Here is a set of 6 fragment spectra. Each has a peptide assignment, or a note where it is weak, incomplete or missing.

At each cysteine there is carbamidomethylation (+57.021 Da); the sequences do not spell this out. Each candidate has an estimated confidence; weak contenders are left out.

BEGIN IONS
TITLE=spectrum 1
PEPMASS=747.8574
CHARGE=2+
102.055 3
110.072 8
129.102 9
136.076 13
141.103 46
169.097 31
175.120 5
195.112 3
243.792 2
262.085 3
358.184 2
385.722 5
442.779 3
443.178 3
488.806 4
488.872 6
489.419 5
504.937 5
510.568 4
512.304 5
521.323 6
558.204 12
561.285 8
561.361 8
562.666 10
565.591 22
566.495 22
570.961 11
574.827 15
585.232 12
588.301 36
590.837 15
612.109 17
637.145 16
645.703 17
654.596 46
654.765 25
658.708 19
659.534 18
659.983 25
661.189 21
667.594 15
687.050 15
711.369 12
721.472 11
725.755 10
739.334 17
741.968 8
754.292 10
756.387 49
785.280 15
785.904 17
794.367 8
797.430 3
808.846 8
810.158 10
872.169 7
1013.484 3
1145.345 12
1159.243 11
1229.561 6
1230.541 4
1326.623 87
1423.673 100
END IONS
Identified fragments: y1 (175.120) | y11 (1326.623) | y12 (1423.673) | b2 (169.097) | a2 (141.103) | prec-NH3(2+) (739.334) | imm E (102.055)
Peptide: APEILMGMDFNTR
Match confidence: 80%
Lower-ranked matches: something else, probability 20%
Neutral mass: 1493.700 Da

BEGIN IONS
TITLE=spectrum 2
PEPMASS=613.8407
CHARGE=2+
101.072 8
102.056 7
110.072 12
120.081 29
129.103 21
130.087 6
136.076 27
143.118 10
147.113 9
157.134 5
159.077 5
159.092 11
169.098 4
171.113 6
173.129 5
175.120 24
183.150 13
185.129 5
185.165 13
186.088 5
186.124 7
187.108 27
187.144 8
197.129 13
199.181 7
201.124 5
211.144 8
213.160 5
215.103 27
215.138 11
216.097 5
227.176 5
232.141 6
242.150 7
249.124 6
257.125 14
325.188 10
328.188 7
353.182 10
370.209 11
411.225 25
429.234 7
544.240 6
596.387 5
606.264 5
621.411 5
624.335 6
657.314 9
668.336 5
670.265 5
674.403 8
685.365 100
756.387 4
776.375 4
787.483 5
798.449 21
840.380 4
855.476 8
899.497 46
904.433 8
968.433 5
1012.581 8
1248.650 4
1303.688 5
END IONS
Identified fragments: y1 (175.120) | y2 (232.141) | y6 (685.365) | y7 (798.449) | y8 (899.497) | y9 (1012.581) | b2 (215.103) | b3 (328.188) | b4 (429.234) | y6-NH3 (668.336) | b4-H2O (411.225) | a2 (187.108) | internal LP-CO (183.150) | internal VI-CO (185.165) | internal IT-CO (187.144) | internal IT-H2O (197.129) | internal LP (211.144) | internal VI (213.160) | internal IT (215.138) | internal PIN (325.188) | imm E (102.056)
Peptide: DVITLPINEGR
Match confidence: 99%
Monoisotopic mass: 1225.6667 Da
Intensity explained: 53%
Bonds covered: 6 of 10
Neutral mass: 1225.667 Da
Residues whose order the peaks leave open: D1-V2, P6-E9

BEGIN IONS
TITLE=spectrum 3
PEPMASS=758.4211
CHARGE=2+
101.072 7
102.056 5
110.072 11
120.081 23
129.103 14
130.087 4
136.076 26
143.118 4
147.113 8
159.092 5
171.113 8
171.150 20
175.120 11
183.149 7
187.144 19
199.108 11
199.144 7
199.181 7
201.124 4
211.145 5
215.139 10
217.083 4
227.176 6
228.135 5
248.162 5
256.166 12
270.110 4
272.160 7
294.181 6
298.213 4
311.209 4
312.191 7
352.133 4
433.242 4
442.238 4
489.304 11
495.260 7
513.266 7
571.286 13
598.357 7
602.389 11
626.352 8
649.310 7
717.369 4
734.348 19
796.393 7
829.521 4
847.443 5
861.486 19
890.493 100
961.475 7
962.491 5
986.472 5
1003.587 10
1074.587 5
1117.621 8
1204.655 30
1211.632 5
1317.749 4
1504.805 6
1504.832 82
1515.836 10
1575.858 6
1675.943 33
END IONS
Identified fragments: y1 (175.120) | y7 (890.493) | y8 (1003.587) | y9 (1117.621) | y10 (1204.655) | y11 (1317.749) | b2 (199.108) | b3 (312.191) | b5 (513.266) | b6 (626.352) | b3-H2O (294.181) | b5-H2O (495.260) | a2 (171.113) | a6 (598.357) | prec (1515.836) | imm Q (101.072) | imm F (120.081)
Peptide: TPISNIPMLQFVR
Match confidence: 99%
Monoisotopic mass: 1514.8279 Da
Intensity explained: 36%
Bonds covered: 6 of 12
Neutral mass: 1514.828 Da
Residues whose order the peaks leave open: T1-P2, P7-V12

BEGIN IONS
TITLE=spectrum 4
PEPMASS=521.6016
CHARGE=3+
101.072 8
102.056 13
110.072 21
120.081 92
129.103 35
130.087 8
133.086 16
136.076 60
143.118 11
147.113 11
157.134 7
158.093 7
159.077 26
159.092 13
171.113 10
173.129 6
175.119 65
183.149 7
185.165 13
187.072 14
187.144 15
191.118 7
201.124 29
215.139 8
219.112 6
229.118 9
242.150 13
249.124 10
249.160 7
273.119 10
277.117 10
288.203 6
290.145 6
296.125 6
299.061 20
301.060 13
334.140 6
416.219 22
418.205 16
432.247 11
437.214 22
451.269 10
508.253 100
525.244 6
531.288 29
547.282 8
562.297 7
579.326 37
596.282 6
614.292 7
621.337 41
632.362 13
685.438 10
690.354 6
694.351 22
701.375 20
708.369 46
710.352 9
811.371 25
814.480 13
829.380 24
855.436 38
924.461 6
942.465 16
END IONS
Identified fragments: y1 (175.119) | y2 (290.145) | y3 (437.214) | y3(2+) (219.112) | y4 (508.253) | y5 (621.337) | b5 (614.292) | b7 (829.380) | b8 (942.465) | y1-NH3 (158.093) | y2-NH3 (273.119) | y7-NH3(2+) (416.219) | y12-H2O(2+) (708.369) | b4-H2O (525.244) | b5-H2O (596.282) | b7-H2O (811.371) | b8-H2O (924.461) | a1 (102.056) | internal AFD (334.140) | imm H (110.072) | imm F (120.081) | imm Y (136.076)
Peptide: EYIHATNIIAFDR
Match confidence: 99%
Monoisotopic mass: 1561.7889 Da
Intensity explained: 51%
Bonds covered: 7 of 12
Neutral mass: 1561.783 Da
Residues whose order the peaks leave open: E1-A5, T6-N7

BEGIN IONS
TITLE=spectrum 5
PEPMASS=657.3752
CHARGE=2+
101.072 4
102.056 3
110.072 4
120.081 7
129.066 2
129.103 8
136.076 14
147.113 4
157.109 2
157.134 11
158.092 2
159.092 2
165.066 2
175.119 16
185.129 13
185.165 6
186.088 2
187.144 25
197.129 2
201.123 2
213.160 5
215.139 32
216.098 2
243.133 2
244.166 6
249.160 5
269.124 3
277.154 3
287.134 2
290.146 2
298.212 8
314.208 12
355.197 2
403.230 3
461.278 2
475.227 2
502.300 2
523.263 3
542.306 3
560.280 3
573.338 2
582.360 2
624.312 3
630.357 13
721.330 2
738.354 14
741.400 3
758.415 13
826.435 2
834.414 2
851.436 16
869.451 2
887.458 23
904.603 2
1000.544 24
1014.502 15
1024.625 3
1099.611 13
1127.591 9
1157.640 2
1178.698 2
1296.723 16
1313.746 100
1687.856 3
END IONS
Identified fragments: y1 (175.119) | y2 (290.146) | y3 (403.230) | y4 (502.300) | y5 (573.338) | y6 (630.357) | y7 (758.415) | y8 (887.458) | y9 (1000.544) | y10 (1099.611) | b2 (215.139) | b3 (314.208) | y1-H2O (157.109) | y1-NH3 (158.092) | y8-H2O (869.451) | b2-H2O (197.129) | a2 (187.144) | prec (1313.746) | imm Q (101.072) | imm E (102.056)
Peptide: TLVIEQGAVLDR
Match confidence: 99%
Monoisotopic mass: 1312.7351 Da
Intensity explained: 57%
Bonds covered: 10 of 11
Neutral mass: 1312.736 Da
Residues whose order the peaks leave open: T1-L2

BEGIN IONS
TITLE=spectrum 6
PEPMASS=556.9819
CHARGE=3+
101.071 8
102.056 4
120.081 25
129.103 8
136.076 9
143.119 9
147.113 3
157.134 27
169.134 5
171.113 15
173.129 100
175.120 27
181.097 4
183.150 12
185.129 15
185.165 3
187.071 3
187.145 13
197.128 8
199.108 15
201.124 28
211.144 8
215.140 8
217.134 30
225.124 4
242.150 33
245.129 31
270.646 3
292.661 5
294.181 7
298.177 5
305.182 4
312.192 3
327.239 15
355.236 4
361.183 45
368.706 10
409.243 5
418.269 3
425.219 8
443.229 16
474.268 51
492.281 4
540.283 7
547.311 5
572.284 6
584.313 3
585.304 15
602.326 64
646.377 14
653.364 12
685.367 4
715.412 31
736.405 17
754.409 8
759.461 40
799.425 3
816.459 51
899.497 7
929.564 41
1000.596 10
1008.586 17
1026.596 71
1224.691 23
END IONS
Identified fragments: y1 (175.120) | y3 (361.183) | y3(2+) (181.097) | y4 (474.268) | y5 (602.326) | y6 (715.412) | y7 (816.459) | y9 (1026.596) | y11 (1224.691) | b2 (201.124) | b3 (298.177) | y5-H2O (584.313) | y5-NH3 (585.304) | y5-H2O(2+) (292.661) | y7-NH3 (799.425) | y9-H2O (1008.586) | a2 (173.129) | internal LG-CO (143.119) | internal LG (171.113) | internal LP-CO (183.150) | internal GE (187.071) | internal LT-CO (187.145) | internal LT-H2O (197.128) | internal PT (199.108) | internal LP (211.144) | internal LT (215.140) | internal PF-CO (217.134) | internal LQ (242.150) | internal PF (245.129) | internal TPL-H2O (294.181) | internal TPL (312.192) | internal LQL (355.236) | internal PTPL (409.243) | internal PFPT (443.229) | internal PFPTP (540.283) | internal PFPTPL (653.364) | imm Q (101.071) | imm E (102.056) | imm F (120.081)
Peptide: SLPFPTPLTLQLGER
Match confidence: 99%
Monoisotopic mass: 1667.9247 Da
Intensity explained: 75%
Bonds covered: 10 of 14
Neutral mass: 1667.924 Da
Residues whose order the peaks leave open: S1-L2, P5-T6, P7-L8, G13-E14

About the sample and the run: The sample was sourced from Trypanosoma brucei. Protease used: trypsin. Measurements were performed with Q Exactive as the instrument. Charge deconvolution was applied to those fragments whose charge was readable.